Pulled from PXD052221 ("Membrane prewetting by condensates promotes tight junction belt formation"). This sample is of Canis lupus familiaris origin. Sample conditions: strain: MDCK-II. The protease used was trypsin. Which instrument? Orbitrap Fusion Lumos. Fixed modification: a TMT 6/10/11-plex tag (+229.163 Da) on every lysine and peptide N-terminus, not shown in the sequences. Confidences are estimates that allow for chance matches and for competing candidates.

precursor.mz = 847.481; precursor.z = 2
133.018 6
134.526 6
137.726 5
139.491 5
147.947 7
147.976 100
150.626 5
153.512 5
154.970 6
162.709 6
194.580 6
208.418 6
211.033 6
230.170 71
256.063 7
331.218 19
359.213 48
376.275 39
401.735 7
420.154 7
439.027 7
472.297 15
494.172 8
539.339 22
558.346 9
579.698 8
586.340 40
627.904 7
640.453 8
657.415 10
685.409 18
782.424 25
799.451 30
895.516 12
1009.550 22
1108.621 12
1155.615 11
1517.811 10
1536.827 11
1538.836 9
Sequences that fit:
* EINVNINEYK 0.99
Modified residues: only the fixed ones; Monoisotopic mass: 1692.9452 Da; Intensity explained: 61%; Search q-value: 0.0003
Peak labels: y1 at 376.275 | y2 at 539.339 | y4 at 782.424 | y5 at 895.516 | y6 at 1009.550 | y7 at 1108.621 | b1 at 359.213 | b2 at 472.297 | b3 at 586.340 | b4 at 685.409 | b5 at 799.451 | b8 at 1155.615 | a1 at 331.218 | a3 at 558.346 | a4 at 657.415 | cleaved tag at 230.170